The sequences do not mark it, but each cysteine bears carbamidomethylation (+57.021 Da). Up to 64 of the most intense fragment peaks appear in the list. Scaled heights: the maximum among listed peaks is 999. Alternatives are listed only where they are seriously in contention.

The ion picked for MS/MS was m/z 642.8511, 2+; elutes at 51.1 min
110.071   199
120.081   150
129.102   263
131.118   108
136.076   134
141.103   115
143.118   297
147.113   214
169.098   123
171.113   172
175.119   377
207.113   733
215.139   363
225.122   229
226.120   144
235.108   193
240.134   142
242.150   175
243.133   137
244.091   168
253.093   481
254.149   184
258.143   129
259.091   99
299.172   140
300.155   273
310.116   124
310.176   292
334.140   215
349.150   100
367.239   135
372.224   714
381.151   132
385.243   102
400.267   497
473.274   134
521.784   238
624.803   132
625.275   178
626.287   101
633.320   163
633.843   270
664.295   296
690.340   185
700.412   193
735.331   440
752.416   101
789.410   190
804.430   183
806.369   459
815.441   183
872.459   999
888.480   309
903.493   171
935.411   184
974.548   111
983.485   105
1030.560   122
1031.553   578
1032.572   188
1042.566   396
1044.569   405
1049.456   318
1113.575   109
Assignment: ELGIGDNSVPKR [high]
Calculated mass: 1283.6834 Da | Precursor error: +3.3 ppm | Matched intensity: 27% | Backbone bonds with an ion: 7 of 11 | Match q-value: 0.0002 | Residues whose order the peaks leave open: E1-L2, N7-V9, P10-K11
What each peak is:
110.071   199 [?]
120.081   150 [?]
129.102   263 [?]
131.118   108 [?]
136.076   134 [?]
141.103   115 [?]
143.118   297 [?]
147.113   214 [?]
169.098   123 [?]
171.113   172 [?]
175.119   377 [y1]
207.113   733 [?]
215.139   363 [a2]
225.122   229 [b2-H2O]
226.120   144 [?]
235.108   193 [?]
240.134   142 [?]
242.150   175 [?]
243.133   137 [b2]
244.091   168 [?]
253.093   481 [?]
254.149   184 [?]
258.143   129 [?]
259.091   99 [?]
299.172   140 [?]
300.155   273 [b3]
310.116   124 [?]
310.176   292 [?]
334.140   215 [?]
349.150   100 [?]
367.239   135 [?]
372.224   714 [?]
381.151   132 [?]
385.243   102 [?]
400.267   497 [y3]
473.274   134 [?]
521.784   238 [y10++]
624.803   132 [?]
625.275   178 [?]
626.287   101 [?]
633.320   163 [?]
633.843   270 [prec-H2O++]
664.295   296 [?]
690.340   185 [?]
700.412   193 [y6]
735.331   440 [?]
752.416   101 [?]
789.410   190 [?]
804.430   183 [?]
806.369   459 [?]
815.441   183 [y7]
872.459   999 [y8]
888.480   309 [?]
903.493   171 [?]
935.411   184 [?]
974.548   111 [?]
983.485   105 [?]
1030.560   122 [?]
1031.553   578 [?]
1032.572   188 [?]
1042.566   396 [y10]
1044.569   405 [?]
1049.456   318 [?]
1113.575   109 [?]

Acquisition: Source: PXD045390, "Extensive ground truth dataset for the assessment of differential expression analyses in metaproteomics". The digestion used trypsin. Instrument used: Orbitrap Exploris 480. Fragmentation used: HCD.